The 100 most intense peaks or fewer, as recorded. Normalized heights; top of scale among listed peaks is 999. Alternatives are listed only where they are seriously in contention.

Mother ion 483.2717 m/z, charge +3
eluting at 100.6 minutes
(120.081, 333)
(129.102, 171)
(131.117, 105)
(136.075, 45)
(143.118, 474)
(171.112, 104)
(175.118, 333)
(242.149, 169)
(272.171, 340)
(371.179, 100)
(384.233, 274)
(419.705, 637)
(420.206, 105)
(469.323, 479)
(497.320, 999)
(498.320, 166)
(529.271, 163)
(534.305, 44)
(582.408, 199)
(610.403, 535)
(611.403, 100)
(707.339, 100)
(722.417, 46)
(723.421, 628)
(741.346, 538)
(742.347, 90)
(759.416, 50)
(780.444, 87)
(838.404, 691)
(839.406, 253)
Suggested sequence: RLNILPPDQEPR
Reliability: firm
Molecular formula: C63H106N20O19
Calculated mass: 1446.7943 Da
Precursor mass error: -0.7 ppm
Share of listed intensity explained: 72%
Bonds covered: 7 of 11
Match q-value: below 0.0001
Ions assigned: {"175.118": "y1", "272.171": "y2", "371.179": "y6²⁺", "384.233": "b3", "419.705": "y7²⁺", "420.206": "y7²⁺ isotope", "469.323": "a4", "497.320": "b4", "498.320": "b4 isotope", "529.271": "y4", "582.408": "a5", "610.403": "b5", "611.403": "b5 isotope", "741.346": "y6", "742.347": "y6 isotope", "838.404": "y7", "839.406": "y7 isotope"}

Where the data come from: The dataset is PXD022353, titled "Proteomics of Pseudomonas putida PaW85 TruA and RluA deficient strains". The specimen is from Pseudomonas putida KT2440. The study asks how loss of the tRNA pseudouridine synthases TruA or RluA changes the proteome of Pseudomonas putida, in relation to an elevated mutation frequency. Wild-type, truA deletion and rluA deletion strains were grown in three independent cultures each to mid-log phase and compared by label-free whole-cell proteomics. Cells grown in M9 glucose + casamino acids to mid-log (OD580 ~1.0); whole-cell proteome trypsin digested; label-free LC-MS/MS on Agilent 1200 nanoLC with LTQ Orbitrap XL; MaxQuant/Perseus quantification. Experimental condition: strain: PaW85 (KT2440 isogenic); material: whole cells; genotype: truA deletion; medium: M9 glucose + casamino acids; time: mid-log phase. Proteolytic enzyme: trypsin. Tandem mass spectra were obtained on LTQ Orbitrap XL.